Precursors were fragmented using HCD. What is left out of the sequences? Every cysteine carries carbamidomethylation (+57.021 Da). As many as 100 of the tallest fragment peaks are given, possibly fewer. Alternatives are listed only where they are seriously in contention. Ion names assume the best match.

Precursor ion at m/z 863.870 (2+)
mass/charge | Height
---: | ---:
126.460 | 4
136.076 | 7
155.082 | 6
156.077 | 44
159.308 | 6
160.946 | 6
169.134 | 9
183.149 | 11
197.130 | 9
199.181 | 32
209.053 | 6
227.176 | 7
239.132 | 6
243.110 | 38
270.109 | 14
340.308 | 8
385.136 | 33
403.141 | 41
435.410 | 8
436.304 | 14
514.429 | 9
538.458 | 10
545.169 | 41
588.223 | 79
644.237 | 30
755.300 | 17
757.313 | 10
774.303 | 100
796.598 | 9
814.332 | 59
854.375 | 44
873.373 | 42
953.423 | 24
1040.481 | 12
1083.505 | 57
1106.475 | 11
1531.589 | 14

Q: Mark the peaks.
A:
  156.077 y1
  243.110 y2
  403.141 y3
  588.223 y5
  774.303 y6
  873.373 y7
  1083.505 y9
  814.332 y14++
  197.130 b2
  644.237 b6
  854.375 b8
  169.134 a2
  155.082 int(PG)
  270.109 int(PGD)
  385.136 int(PGDD)
  545.169 int(PGDDC)

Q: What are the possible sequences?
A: VPGDDCPLVWGQCSH
Match confidence: 99%
Competing matches: none found

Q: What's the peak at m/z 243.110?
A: The ion y2 gives the peak at m/z 243.110; it corresponds to the last 2 residues (SH), charge 1+.

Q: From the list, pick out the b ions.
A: b2, b6 and b8.

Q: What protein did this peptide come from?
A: Anaphase-promoting complex subunit 11 (ANAPC11, Q9NYG5), residues 39 to 53.

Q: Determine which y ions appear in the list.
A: y1, y2, y3, y5, y6, y7, y9 and y14.